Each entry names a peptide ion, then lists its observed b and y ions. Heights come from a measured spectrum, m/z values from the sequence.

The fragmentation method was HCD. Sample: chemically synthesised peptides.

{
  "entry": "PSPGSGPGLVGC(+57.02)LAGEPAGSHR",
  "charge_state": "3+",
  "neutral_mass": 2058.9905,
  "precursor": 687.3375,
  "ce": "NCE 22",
  "peaks": [[175.119,8,"y1+"],[185.092,35,"b2+"],[312.178,3,"y2+"],[312.664,62,"y6++"],[399.210,10,"y3+"],[405.696,16,"y8++"],[426.198,9,"b5+"],[441.215,12,"y9++"],[456.231,8,"y4+"],[483.220,5,"b6+"],[497.757,6,"y10++"],[527.268,8,"y5+"],[577.772,5,"y11++"],[606.283,21,"y12++"],[624.321,100,"y6+"],[655.817,15,"y13++"],[750.378,19,"b9+"],[753.364,11,"y7+"],[789.396,16,"y16++"],[810.385,49,"y8+"],[817.907,19,"y17++"],[849.446,17,"b10+"],[861.423,13,"y18++"],[881.422,24,"y9+"],[889.934,7,"y19++"],[906.468,5,"b11+"],[938.460,75,"y20++"],[981.976,9,"y21++"],[994.506,6,"y10+"],[1066.499,8,"b12+"],[1179.583,5,"b13+"],[1436.684,4,"b16+"]]
}

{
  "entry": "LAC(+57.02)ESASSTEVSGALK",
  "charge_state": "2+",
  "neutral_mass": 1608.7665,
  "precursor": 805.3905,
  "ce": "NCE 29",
  "peaks": [[147.113,9,"y1+"],[185.128,16,"b2+"],[260.197,10,"y2+"],[331.234,5,"y3+"],[345.159,38,"b3+"],[388.255,16,"y4+"],[474.202,12,"b4+"],[475.287,38,"y5+"],[561.234,6,"b5+"],[574.356,19,"y6+"],[632.271,6,"b6+"],[703.398,13,"y7+"],[713.330,20,"y14++"],[719.303,5,"b7+"],[748.849,4,"y15++"],[804.446,26,"y8+"],[891.478,47,"y9+"],[978.510,100,"y10+"],[1049.547,57,"y11+"],[1136.579,95,"y12+"],[1265.622,45,"y13+"],[1425.653,12,"y14+"],[1496.690,3,"y15+"]]
}

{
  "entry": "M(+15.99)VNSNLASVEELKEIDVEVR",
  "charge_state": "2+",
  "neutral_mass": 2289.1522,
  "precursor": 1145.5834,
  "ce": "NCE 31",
  "peaks": [[175.119,26,"y1+"],[247.111,34,"b2+"],[274.187,43,"y2+"],[361.154,25,"b3+"],[403.230,27,"y3+"],[448.186,9,"b4+"],[502.298,72,"y4+"],[562.229,15,"b5+"],[617.325,49,"y5+"],[675.313,51,"b6+"],[730.409,34,"y6+"],[746.350,16,"b7+"],[772.912,8,"y13++"],[808.430,11,"y14++"],[859.452,68,"y7+"],[864.973,6,"y15++"],[921.994,13,"y16++"],[965.510,17,"y17++"],[987.547,49,"y8+"],[1008.993,7,"b18++"],[1022.531,50,"y18++"],[1072.066,7,"y19++"],[1100.631,37,"y9+"],[1229.674,36,"y10+"],[1358.716,86,"y11+"],[1431.715,5,"b13+"],[1457.785,43,"y12+"],[1544.817,100,"y13+"],[1560.757,7,"b14+"],[1615.854,83,"y14+"],[1673.841,5,"b15+"],[1728.938,18,"y15+"],[1788.868,6,"b16+"],[1842.981,6,"y16+"],[1930.013,5,"y17+"]]
}

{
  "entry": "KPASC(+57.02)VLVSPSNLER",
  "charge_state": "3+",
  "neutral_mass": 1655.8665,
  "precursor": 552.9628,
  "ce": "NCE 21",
  "peaks": [[175.119,4,"y1+"],[322.165,11,"b6++"],[358.190,74,"y6++"],[378.707,32,"b7++"],[401.706,68,"y7++"],[428.241,28,"b8++"],[451.241,12,"y8++"],[471.758,35,"b9++"],[520.284,3,"b10++"],[531.289,10,"y4+"],[618.321,10,"y5+"],[643.323,45,"b6+"],[715.373,100,"y6+"],[716.367,33,"y13++"],[756.407,56,"b7+"],[802.405,88,"y7+"],[855.476,36,"b8+"],[901.474,36,"y8+"],[942.508,23,"b9+"],[1014.558,5,"y9+"]]
}

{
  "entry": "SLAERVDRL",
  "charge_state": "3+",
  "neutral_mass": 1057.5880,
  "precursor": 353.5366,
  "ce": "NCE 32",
  "peaks": [[132.102,3,"y1+"],[201.123,5,"b2+"],[288.203,11,"y2+"],[329.703,6,"y5++"],[386.203,1,"b7++"],[394.225,5,"y6++"],[403.230,5,"y3+"],[429.743,100,"y7++"],[486.285,10,"y8++"],[502.298,10,"y4+"]]
}

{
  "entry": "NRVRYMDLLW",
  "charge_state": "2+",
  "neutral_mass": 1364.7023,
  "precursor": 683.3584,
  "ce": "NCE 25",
  "peaks": [[205.097,41,"y1+"],[318.181,9,"y2+"],[410.716,4,"b6++"],[468.229,100,"b7++"],[524.771,11,"b8++"],[581.313,37,"b9++"],[1095.566,5,"y8+"]]
}

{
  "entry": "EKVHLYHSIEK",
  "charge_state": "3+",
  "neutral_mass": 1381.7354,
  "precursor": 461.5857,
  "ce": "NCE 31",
  "peaks": [[147.113,88,"y1+"],[258.145,33,"b2+"],[276.155,32,"y2+"],[307.169,30,"y5++"],[357.213,10,"b3+"],[388.701,28,"y6++"],[389.239,11,"y3+"],[445.243,79,"y7++"],[454.243,13,"b7++"],[476.271,100,"y4+"],[494.272,11,"b4+"],[497.759,11,"b8++"],[513.772,100,"y8++"],[554.301,16,"b9++"],[563.306,59,"y9++"],[613.330,51,"y5+"],[618.822,40,"b10++"],[776.394,36,"y6+"],[889.478,26,"y7+"]]
}

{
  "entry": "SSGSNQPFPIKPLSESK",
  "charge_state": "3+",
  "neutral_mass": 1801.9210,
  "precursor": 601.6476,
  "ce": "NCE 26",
  "peaks": [[147.113,2,"y1+"],[175.071,35,"b2+"],[232.093,3,"b3+"],[234.145,13,"y2+"],[319.125,4,"b4+"],[330.682,3,"y6++"],[363.187,1,"y3+"],[394.729,5,"y7++"],[433.168,4,"b5+"],[450.219,2,"y4+"],[451.271,1,"y8++"],[499.798,32,"y9++"],[561.226,6,"b6+"],[563.304,1,"y5+"],[572.293,1,"b11++"],[573.332,7,"y10++"],[621.858,67,"y11++"],[658.279,1,"b7+"],[660.356,19,"y6+"],[685.888,7,"y12++"],[742.909,21,"y13++"],[785.399,1,"b15++"],[786.425,21,"y14++"],[788.451,5,"y7+"],[805.348,1,"b8+"],[814.936,100,"y15++"],[858.452,10,"y16++"],[901.535,1,"y8+"],[998.588,15,"y9+"],[1015.484,1,"b10+"],[1145.656,1,"y10+"],[1242.709,8,"y11+"]]
}

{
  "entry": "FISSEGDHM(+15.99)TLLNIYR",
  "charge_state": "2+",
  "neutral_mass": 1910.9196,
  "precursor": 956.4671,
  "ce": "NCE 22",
  "peaks": [[175.119,29,"y1+"],[261.160,15,"b2+"],[338.182,35,"y2+"],[451.266,16,"y3+"],[564.266,14,"b5+"],[565.309,44,"y4+"],[588.813,9,"y9++"],[674.838,17,"y11++"],[678.393,31,"y5+"],[736.315,30,"b7+"],[739.359,10,"y12++"],[782.875,42,"y13++"],[791.477,12,"y6+"],[826.391,100,"y14++"],[873.374,21,"b8+"],[882.933,10,"y15++"],[892.525,29,"y7+"],[1020.409,21,"b9+"],[1039.560,21,"y8+"],[1121.457,9,"b10+"],[1176.619,36,"y9+"],[1234.541,21,"b11+"],[1347.625,16,"b12+"],[1348.668,39,"y11+"],[1461.668,11,"b13+"],[1574.752,12,"b14+"],[1737.815,9,"b15+"]]
}